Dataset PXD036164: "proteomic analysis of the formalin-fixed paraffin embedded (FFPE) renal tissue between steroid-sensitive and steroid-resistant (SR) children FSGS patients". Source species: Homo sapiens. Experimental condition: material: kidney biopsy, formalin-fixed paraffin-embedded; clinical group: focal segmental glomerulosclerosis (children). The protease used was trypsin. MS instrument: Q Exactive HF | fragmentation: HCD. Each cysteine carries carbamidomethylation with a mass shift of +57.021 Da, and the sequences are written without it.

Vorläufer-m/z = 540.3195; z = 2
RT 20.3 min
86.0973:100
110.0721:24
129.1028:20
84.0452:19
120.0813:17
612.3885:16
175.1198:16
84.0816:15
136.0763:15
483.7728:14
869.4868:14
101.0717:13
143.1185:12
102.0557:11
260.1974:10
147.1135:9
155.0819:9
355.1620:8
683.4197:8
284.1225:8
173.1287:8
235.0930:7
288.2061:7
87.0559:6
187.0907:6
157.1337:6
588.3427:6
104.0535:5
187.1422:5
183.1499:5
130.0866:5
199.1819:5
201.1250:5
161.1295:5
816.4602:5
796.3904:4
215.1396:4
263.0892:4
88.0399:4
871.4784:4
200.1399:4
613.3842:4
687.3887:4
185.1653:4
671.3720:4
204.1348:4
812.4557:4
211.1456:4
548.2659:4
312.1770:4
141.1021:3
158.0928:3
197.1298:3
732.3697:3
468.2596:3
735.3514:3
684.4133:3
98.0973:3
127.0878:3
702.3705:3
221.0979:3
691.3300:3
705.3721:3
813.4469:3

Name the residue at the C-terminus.
Arginine (R)

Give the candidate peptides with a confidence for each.
LPGEAPVIQR
Chance of being right: 0.99

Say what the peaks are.
y1 at 175.1198 | y5 at 612.3885 | y6 at 683.4197 | y7 at 812.4557 | y8 at 869.4868 | y9(2+) at 483.7728 | b2 at 211.1456 | y1-NH3 at 158.0928 | a2 at 183.1499 | internal-PGE at 284.1225 | internal-PGEA at 355.1620 | imm. E-H2O at 84.0452 | imm. L/I at 86.0973 | imm. Q at 101.0717 | imm. E at 102.0557

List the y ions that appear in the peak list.
y1, y5, y6, y7, y8 and y9.

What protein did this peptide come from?
Golgi-specific brefeldin A-resistance guanine nucleotide exchange factor 1 (GBF1, Q92538), residues 792 to 801.

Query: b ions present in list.
b2.

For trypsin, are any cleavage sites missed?
No missed cleavages.